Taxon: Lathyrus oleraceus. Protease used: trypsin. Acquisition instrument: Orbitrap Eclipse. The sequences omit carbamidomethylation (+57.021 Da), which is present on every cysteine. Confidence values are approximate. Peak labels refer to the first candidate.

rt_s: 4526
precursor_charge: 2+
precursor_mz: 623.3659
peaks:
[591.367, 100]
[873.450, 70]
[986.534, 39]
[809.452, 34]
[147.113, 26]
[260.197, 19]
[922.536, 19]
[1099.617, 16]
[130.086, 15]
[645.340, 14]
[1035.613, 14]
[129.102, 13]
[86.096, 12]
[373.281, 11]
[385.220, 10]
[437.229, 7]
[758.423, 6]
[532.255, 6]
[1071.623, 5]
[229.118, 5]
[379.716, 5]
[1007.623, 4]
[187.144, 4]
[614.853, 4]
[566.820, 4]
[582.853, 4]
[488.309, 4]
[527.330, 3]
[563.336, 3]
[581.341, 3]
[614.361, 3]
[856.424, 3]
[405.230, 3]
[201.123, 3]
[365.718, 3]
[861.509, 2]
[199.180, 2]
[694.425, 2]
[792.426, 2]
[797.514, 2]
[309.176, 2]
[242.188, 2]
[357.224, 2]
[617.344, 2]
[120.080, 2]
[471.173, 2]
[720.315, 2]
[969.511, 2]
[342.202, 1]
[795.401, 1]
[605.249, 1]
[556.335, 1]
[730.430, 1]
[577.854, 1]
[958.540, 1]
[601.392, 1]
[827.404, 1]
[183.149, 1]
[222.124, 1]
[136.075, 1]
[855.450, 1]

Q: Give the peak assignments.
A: 86.096: immonium L/I, 129.102: y1-H2O, 130.086: y1-NH3, 147.113: y1, 201.123: int(ID-CO), 229.118: int(ID), 242.188: y2-H2O, 260.197: y2, 342.202: int(IID), 357.224: a3, 373.281: y3, 379.716: b6²⁺, 385.220: b3, 437.229: b7²⁺, 488.309: y4, 532.255: b4, 581.341: b5-CH4SO, 591.367: precursor-CH4SO²⁺, 601.392: y5, 614.361: precursor-H2O²⁺, 614.853: precursor-NH3²⁺, 617.344: a5, 645.340: b5, 694.425: b6-CH4SO, 730.430: a6, 758.423: b6, 797.514: y7-CH4SO, 809.452: b7-CH4SO, 856.424: b7-NH3, 861.509: y7, 873.450: b7, 922.536: b8-CH4SO, 958.540: a8, 969.511: b8-NH3, 986.534: b8, 1071.623: a9, 1099.617: b9

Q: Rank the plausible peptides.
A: {"RIDM[Oxidation]IIDIIK": "99%"}

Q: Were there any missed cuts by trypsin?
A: Missed cleavage count: 1; located after R1.

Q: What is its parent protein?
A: ATP synthase delta chain, chloroplastic (ATPD, Q02758, Pisum sativum), residues 148 to 157; it is shared, with other genes numbering 1.

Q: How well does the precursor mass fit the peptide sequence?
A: theoretical_mz=623.3654; error=+0.8 ppm.

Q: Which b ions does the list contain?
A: b3, b4, b5, b6, b7, b8 and b9.